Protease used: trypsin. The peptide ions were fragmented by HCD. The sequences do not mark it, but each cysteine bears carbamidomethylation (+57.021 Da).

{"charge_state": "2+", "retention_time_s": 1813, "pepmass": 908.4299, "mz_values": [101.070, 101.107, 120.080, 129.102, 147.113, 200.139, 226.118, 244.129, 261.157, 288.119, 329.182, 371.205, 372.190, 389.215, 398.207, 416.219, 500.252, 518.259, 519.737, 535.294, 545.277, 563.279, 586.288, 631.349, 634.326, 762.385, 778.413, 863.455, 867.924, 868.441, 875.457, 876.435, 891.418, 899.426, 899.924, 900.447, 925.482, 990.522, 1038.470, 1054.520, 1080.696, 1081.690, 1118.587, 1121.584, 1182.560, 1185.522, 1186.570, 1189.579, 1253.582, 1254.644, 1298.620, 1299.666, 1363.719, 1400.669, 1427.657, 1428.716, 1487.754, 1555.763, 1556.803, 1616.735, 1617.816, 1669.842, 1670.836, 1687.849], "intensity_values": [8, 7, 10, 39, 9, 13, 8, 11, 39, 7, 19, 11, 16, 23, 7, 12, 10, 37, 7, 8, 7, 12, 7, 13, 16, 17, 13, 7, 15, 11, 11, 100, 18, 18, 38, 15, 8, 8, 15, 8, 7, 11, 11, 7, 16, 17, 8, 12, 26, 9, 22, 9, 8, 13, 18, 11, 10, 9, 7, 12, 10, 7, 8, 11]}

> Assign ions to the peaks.
876.435 (precursor-CH4SO++); 129.102 (y1-H2O+); 261.157 (y2+); 899.924 (precursor-NH3++); 518.259 (y4+); 1253.582 (y10+); 389.215 (y3+); 1298.620 (b11+); 329.182 (b3+); 891.418 (b8+); 1427.657 (b12+); 899.426 (precursor-H2O++); 762.385 (b7+); 1185.522 (b10+); 372.190 (y3-NH3+); 1182.560 (y9+); 634.326 (b6+); 1038.470 (b9+); 200.139 (b2+); 1400.669 (y11+); 778.413 (y6+); 631.349 (y5+); 1616.735 (y13+); 563.279 (b5+); 416.219 (b4+); 371.205 (y3-H2O+); 244.129 (y2-NH3+); 500.252 (y4-H2O+); 120.080 (F immonium); 147.113 (y1+); 535.294 (a5+); 101.070 (Q immonium); 545.277 (b5-H2O+); 519.737 (b9++); 398.207 (b4-H2O+); 101.107 (a1+); 288.119 (internal-AES)

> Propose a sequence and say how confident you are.
KAESFAQEM[Oxidation]FIEQNK
Probability correct: 99%
Competing matches: n/a

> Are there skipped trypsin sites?
Missed after K1; count 1.

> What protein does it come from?
Shootin-1 (SHTN1, A0MZ66), residues 230 to 244.

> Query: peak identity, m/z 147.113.
The ion y1+ gives the peak at m/z 147.113; it corresponds to the last residue (K), charge 1+.

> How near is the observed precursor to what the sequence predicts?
-3.1 ppm, based on a calculated m/z of 908.4327.